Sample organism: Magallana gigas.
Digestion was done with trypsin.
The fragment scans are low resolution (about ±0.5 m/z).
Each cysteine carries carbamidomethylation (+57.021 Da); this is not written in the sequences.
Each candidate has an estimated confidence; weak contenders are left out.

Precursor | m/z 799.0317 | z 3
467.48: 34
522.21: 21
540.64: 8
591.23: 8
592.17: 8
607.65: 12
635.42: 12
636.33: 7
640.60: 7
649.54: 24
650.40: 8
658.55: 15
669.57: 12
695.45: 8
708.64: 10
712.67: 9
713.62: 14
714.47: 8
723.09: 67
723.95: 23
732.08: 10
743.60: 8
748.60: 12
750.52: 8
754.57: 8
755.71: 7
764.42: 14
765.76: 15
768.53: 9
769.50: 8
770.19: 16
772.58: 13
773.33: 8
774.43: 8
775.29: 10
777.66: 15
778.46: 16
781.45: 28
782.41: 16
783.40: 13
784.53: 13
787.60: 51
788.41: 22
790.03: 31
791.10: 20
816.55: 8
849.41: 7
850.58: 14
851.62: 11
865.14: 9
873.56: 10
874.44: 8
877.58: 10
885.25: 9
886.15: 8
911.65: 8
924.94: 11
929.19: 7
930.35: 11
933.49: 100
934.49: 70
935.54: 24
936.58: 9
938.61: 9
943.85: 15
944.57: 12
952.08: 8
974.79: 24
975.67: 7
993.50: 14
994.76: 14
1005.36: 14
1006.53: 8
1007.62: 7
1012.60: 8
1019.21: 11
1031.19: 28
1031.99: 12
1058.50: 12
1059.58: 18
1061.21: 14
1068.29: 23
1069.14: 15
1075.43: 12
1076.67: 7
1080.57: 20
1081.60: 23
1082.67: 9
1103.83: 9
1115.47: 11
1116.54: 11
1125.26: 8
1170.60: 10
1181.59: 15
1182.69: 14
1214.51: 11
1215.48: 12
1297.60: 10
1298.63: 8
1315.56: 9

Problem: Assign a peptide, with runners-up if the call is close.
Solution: EMFTDADTFGVTFPADMAITSK
Assignment confidence: 0.99
Not ruled out: nothing close

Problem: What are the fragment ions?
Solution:
467.48: y9++
591.23: y11++
658.55: b12++
669.57: y13++
723.09: b13-H2O++
732.08: b13++
873.56: b16++
933.49: y9+
934.49: y9+ M+1
994.76: y19++
1031.19: b19++
1058.50: b9+
1068.29: y20++
1080.57: y10+
1081.60: b20++
1115.47: b10+
1181.59: y11+
1182.69: y11+ M+1
1214.51: b11+
1315.56: b12+

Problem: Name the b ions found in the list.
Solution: b9, b10, b11, b12, b13, b16, b19 and b20.

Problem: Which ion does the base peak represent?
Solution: The peak at m/z 933.49 comes from y9+, that is, the last 9 residues (PADMAITSK), charge 1+.

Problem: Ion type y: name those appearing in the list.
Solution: y9, y10, y11, y13, y19 and y20.

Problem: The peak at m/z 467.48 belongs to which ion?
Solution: The peak at m/z 467.48 is y9++: the last 9 residues (PADMAITSK), charge 2+.